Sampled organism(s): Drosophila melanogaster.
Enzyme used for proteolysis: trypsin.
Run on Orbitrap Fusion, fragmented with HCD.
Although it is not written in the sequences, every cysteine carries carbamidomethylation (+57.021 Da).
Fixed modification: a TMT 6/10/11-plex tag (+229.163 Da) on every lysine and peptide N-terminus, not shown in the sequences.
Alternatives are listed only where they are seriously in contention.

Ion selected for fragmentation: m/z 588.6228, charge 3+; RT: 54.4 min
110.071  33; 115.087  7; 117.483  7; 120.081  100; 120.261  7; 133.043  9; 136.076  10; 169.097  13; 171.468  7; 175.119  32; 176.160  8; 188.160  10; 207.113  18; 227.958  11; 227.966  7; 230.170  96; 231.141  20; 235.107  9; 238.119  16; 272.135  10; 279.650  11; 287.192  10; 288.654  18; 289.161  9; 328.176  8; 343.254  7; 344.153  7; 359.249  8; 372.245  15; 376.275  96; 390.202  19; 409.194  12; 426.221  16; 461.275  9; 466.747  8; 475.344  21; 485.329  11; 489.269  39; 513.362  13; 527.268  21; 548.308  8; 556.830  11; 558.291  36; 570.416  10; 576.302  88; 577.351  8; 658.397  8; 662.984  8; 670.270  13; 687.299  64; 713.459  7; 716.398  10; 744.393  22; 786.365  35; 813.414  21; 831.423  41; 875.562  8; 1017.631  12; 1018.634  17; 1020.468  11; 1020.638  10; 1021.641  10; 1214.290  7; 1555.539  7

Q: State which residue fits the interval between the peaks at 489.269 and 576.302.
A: Between the peaks lies a gap of 87.033, matching serine (S), for which the residue mass is 87.032.

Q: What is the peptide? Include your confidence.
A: CVSPASFVCTHNR
Certainty: very strong

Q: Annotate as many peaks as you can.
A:
110.071 → immonium H
120.081 → immonium F
133.043 → immonium C(cam)
169.097 → int(PA)
175.119 → y1
207.113 → int(SF-CO)
230.170 → tag ion
235.107 → int(SF)
272.135 → y2-NH3
289.161 → y2
344.153 → y5^2
390.202 → b1
409.194 → y3-NH3
426.221 → y3
461.275 → a2
489.269 → b2
527.268 → y4
548.308 → a3
558.291 → b3-H2O
576.302 → b3
670.270 → y5-NH3
687.299 → y5
716.398 → a5
744.393 → b5
786.365 → y6
813.414 → b6-H2O
831.423 → b6
1020.468 → y8

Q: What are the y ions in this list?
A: y1, y2, y3, y4, y5, y6 and y8.

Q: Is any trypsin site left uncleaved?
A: The peptide contains none.

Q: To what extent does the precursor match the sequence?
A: The calculated m/z equals 588.6221; accordingly, the error equals +1.1 ppm.

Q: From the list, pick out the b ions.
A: b1, b2, b3, b5 and b6.